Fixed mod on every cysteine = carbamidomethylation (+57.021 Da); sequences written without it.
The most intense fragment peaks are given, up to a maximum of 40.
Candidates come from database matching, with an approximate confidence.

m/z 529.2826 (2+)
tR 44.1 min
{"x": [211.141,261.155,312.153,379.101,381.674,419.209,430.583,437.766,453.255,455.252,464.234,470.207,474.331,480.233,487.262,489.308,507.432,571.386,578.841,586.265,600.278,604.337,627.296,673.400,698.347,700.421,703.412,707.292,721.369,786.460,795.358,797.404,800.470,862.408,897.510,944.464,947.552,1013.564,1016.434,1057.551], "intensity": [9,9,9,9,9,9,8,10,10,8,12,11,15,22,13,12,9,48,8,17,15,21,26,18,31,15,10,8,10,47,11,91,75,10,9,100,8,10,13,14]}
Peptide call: IFVAYWMK 99%
Chemical formula: C54H76N10O10S
Error: +3.8 ppm
Intensity explained: 35%
Cleavages seen: 5 of 7
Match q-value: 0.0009
Protein match: IrrE N-terminal-like domain-containing protein (Fjoh_0920, A5FLG1)
Location: 320-327
Organism: Flavobacterium johnsoniae
Identified fragments:
b(2): 261.155
y(3): 464.234
y(4): 627.296
y(5): 698.347
y(6): 797.404
y(7): 944.464
parent: 1057.551

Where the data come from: Organism(s): Flavobacterium johnsoniae. enzyme=trypsin. The peptides were measured on timsTOF Pro.